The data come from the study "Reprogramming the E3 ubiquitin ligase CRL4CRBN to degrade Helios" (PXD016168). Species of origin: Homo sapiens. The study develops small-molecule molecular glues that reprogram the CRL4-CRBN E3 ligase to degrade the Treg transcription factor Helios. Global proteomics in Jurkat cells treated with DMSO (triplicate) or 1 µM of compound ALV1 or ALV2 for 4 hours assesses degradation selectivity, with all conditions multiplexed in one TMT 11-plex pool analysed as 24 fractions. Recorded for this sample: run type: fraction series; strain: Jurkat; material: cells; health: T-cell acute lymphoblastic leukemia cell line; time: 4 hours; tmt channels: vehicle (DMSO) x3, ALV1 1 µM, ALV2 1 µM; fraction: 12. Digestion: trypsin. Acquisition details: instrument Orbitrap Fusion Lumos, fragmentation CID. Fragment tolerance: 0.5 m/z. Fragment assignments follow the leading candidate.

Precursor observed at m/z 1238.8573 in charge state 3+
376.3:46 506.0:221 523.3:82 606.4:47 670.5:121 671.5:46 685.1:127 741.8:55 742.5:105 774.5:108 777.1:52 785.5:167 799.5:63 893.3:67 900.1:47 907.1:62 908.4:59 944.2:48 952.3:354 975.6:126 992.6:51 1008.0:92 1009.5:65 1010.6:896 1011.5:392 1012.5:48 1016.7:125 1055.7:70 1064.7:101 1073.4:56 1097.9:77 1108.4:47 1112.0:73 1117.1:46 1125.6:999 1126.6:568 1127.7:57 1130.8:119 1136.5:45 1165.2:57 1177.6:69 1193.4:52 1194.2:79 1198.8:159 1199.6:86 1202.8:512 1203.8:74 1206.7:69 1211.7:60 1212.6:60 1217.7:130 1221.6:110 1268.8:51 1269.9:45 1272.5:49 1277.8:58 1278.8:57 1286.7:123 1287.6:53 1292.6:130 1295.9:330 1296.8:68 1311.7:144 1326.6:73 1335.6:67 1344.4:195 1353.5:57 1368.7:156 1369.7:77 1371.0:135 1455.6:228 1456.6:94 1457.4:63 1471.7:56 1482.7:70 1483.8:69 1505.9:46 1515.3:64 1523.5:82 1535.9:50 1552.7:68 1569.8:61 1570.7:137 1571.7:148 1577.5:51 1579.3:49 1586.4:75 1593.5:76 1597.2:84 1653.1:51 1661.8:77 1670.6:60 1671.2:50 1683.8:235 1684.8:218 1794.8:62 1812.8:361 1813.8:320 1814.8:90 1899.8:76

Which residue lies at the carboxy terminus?
Lysine [K].

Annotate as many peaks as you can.
y1 376.3, y6++ 506.0, y2 523.3, y3 670.5, y3 iso1 671.5, y9++ 685.1, b5 774.5, y11++ 785.5, y4 799.5, b14++ 907.1, y13++ 908.4, y14++ 952.3, b7 975.6, y6-H2O 992.6, y6 1010.6, y6 iso1 1011.5, y15++ 1016.7, b17-H2O++ or y16-NH3++ 1064.7, b18++ 1117.1, y7 1125.6, y7 iso1 1126.6, y17++ 1130.8, b9 1177.6, b20++ 1202.8, b21-H2O++ 1286.7, b10 1292.6, b21++ 1295.9, y8 1311.7, y9 1368.7, y9 iso1 1369.7, y21++ 1371.0, b11 1455.6, b11 iso1 1456.6, y10 1482.7, y10 iso1 1483.8, b25++ 1523.5, y11 1569.8, b12 1570.7, b12 iso1 1571.7, b13 1683.8, b13 iso1 1684.8, b14-H2O 1794.8, b14 1812.8, b14 iso1 1813.8, b15 1899.8

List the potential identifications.
[TMT6plex]-WEGGDSNSDDYDLESDMSNGWDPNEM[Oxidation]FK[TMT6plex] [firm, 99%]

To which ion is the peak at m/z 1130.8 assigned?
mz=1130.8; ion=y17++; description=the last 17 residues (DLESDMSNGWDPNEMFK), charge 2+